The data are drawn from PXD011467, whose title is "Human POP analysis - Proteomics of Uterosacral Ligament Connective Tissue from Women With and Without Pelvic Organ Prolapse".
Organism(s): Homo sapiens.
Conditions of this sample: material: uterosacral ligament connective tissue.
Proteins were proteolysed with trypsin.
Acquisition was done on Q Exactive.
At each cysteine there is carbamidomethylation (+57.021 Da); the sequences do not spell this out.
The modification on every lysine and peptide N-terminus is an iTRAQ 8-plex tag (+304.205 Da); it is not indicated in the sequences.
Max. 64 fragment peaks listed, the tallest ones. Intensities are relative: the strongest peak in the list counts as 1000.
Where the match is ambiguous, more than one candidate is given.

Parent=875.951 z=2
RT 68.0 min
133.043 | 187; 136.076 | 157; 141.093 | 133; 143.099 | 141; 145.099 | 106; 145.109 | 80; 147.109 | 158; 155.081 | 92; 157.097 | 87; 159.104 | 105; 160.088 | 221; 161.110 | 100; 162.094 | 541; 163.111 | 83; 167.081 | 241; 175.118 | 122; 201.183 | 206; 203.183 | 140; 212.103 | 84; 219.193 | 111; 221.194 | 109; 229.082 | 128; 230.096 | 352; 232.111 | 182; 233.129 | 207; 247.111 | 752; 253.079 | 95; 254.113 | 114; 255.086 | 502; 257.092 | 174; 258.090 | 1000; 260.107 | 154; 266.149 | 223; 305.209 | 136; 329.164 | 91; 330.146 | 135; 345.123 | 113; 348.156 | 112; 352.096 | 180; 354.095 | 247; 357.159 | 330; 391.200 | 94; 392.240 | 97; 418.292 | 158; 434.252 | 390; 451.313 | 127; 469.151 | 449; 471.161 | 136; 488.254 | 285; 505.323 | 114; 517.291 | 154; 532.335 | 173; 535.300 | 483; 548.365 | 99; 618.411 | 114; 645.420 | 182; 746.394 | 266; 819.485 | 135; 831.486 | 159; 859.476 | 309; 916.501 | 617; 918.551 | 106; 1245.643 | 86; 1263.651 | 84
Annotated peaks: 391.200 y3; 488.254 y4; 434.252 b1; 535.300 b2; 746.394 b4; 859.476 b5; 916.501 b6; 1263.651 b9; 517.291 b2-H2O; 1245.643 b9-H2O; 831.486 a5; 330.146 internal PYS-H2O; 345.123 internal SPC; 348.156 internal PYS; 357.159 internal PCV; 133.043 C(cam) immonium; 136.076 Y immonium; 305.209 cleaved tag
Top candidate: ETPNLGPYSPCVL
Match probability: 0.99
Chemical formula: C71[13C]7H123N18[15N]O24S
Calculated mass: 1749.8914 Da
Share of listed intensity explained: 31%
Bonds covered: 7 of 12
Protein: Laminin subunit gamma-1 (LAMC1, P11047)
Protein positions: 711-723
Species: Homo sapiens
Measured neutral mass: 1749.887 Da
Residues the ladder does not order: P3-N4, P7-S9, C11-L13